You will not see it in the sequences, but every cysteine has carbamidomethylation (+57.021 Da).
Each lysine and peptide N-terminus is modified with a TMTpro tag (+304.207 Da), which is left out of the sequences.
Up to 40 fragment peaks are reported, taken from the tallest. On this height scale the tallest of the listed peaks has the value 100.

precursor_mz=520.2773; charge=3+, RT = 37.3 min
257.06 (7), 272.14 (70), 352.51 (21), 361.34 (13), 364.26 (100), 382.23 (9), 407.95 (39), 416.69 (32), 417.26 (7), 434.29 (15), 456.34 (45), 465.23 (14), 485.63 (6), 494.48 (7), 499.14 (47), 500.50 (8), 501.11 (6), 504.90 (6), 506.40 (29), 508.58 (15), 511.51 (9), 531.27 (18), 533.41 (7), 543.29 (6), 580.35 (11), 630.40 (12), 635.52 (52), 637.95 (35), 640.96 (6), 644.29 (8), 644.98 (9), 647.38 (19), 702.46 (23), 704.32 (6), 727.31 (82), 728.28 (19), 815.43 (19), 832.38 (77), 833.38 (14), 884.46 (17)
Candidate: EVNGQPVGSDPR
Confidence: 99%
Modifications: only the fixed ones
Calculated monoisotopic mass: 1557.8072 Da
Precursor mass error: +1.9 ppm
Bonds covered: 9 of 11
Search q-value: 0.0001
Protein: MAGUK p55 subfamily member 2 (Mpp2, Q9WV34)
Protein positions: 187-198
Observed mass: 1557.810 Da
Residues whose order the peaks leave open: S9-D10, P11-R12
Peak identities:
y7++	364.26
y7	727.31
b5	832.38
y2	272.14
b10-H2O++	635.52
b5++	416.69
b5-NH3	815.43
y7 M+1	728.28
b3	647.38
y5	531.27
b1	434.29
b6++	465.23
b5 M+1	833.38
y6	630.40
b10++	644.29
b2	533.41
b8++	543.29
y10-H2O++	504.90
b4	704.32

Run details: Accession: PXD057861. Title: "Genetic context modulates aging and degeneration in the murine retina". This sample is of Mus musculus origin. Recorded for this sample: material: retina; mixed conditions: nine mouse strains at 4, 12 and 18 months, both sexes, plus pooled carrier channel. Digest: trypsin. The peptide ions were fragmented by CID; the mass spectrometer was Orbitrap Eclipse. Fragment masses are of low resolution, good to about 0.5 m/z.